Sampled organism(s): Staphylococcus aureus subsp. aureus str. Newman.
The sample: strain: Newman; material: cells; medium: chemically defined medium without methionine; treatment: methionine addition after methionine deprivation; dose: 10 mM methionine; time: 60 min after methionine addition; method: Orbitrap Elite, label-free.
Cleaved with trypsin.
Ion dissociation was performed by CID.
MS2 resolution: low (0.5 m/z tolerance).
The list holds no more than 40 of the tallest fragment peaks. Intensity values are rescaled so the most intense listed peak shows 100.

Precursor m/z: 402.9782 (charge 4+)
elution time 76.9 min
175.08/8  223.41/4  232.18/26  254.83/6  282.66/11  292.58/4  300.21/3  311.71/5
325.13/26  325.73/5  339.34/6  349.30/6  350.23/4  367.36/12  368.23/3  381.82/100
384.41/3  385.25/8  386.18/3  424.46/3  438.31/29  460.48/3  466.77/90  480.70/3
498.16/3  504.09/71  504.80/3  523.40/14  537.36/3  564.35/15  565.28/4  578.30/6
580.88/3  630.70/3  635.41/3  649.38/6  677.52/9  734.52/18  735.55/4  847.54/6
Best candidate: VIHVDLGIIADC[Carbamidomethyl]KR - secure
Theoretical neutral mass: 1607.8817 Da
Precursor error: +1.2 ppm
Explained intensity: 84%
Cleavages seen: 10 of 13
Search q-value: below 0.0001
Protein match: Acetolactate synthase (ilvB, A0A0H3K9N7)
Location: 341-354
Measured neutral mass: 1607.884 Da
Peak annotations:
175.08,y1
232.18,y3 2+
578.30,y4
649.38,y5
325.13,y5 2+
381.82,y6 2+
438.31,y7 2+
466.77,y8 2+
523.40,y9 2+
580.88,y10 2+
504.09,y13 3+
564.35,b5
282.66,b5 2+
677.52,b6
339.34,b6 2+
734.52,b7
847.54,b8
424.46,b8 2+
565.28,b5 isotope
735.55,b7 isotope